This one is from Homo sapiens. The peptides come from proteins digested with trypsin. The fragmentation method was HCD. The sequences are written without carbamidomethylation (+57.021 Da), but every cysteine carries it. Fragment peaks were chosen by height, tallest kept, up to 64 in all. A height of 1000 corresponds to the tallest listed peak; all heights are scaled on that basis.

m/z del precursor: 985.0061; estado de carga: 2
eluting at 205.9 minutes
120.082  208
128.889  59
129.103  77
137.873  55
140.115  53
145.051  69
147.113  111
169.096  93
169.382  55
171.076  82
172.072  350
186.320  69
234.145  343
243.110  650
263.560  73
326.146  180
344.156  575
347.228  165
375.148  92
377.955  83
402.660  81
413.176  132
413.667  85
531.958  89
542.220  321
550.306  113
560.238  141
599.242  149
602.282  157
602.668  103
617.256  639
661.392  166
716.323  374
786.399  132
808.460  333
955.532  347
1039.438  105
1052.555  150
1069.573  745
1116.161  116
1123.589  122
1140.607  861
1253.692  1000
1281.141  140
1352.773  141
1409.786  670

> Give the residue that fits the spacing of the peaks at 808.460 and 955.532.
Subtraction gives 147.072, which matches the residue mass of phenylalanine (F) (147.068).

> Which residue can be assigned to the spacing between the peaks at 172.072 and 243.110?
Measured gap 71.038 versus residue mass 71.037: a match to alanine (A).

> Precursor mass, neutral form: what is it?
A neutral mass of 1967.998 Da follows from (m/z − 1.00728) × 2.

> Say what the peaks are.
  147.113 y(1) +K
  234.145 y(2) +S
  347.228 y(3) +L
  661.392 y(6) +NSL
  808.460 y(7) +F
  955.532 y(8) +F
  1069.573 y(9) +N
  1140.607 y(10) +A
  1253.692 y(11) +L
  1352.773 y(12) +V
  1409.786 y(13) +G
  172.072 b(2) +[+43.0058]-AG
  243.110 b(3) +A
  344.156 b(4) +T
  560.238 b(6) +SE
  617.256 b(7) +G
  716.323 b(8) +V
  129.103 y(1)-H2O
  1052.555 y(9)-NH3
  1123.589 y(10)-NH3
  326.146 b(4)-H2O
  413.176 b(5)-H2O
  542.220 b(6)-H2O
  599.242 b(7)-H2O
  120.082 immonium F

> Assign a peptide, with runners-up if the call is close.
[+43.0058]-AGATSEGVLANFFNSLLSK (0.99)

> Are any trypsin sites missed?
None present.